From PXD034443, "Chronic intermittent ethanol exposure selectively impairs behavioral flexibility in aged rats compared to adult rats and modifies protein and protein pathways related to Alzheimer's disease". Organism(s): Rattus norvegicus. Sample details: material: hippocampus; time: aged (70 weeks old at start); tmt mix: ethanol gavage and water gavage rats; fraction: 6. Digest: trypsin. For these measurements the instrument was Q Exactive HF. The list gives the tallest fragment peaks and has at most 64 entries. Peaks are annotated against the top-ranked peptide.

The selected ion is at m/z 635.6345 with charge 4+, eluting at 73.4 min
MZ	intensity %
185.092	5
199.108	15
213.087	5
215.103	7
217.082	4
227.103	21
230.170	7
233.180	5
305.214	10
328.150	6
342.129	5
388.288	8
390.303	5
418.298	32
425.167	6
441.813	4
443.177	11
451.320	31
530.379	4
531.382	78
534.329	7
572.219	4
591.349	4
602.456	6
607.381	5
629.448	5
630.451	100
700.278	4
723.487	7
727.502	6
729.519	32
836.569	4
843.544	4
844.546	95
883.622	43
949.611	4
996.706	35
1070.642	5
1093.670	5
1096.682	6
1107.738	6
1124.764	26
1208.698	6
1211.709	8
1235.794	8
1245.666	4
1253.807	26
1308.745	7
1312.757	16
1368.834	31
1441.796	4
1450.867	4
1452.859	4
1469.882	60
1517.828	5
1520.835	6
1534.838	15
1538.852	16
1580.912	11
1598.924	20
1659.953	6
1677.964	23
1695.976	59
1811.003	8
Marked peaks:
451.320,y1
883.622,y2
996.706,y3
1124.764,y4
1253.807,y5
1368.834,y6
1469.882,y7
1598.924,y8
1695.976,y9
1811.003,y10
418.298,b1
531.382,b2
630.451,b3
729.519,b4
844.546,b5
1070.642,b7
1107.738,y4-17
1235.794,y5-18
1452.859,y7-17
1580.912,y8-18
1677.964,y9-18
390.303,a1
602.456,a3
185.092,DP-28 internal
199.108,PE-28 internal
213.087,DP internal
215.103,VD internal
217.082,TD internal
227.103,PE internal
328.150,PET internal
342.129,DPE internal
443.177,DPET internal
572.219,PETDE internal
700.278,PETDEQ internal
305.214,tag ion
Possible sequences: {"(+304.21)-LLVVDPETDEQLK(+304.21)K(+304.21)": 0.99}
Mods: a TMTpro tag on the N-terminus, a TMTpro tag on K13 and a TMTpro tag on K14 | Elemental formula: C96[13C]21H198N20[15N]6O34 | Theoretical neutral mass: 2538.5090 Da | Error: -0.1 ppm | Backbone bonds with an ion: 13 of 13 | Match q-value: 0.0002 | Neutral mass: 2538.509 Da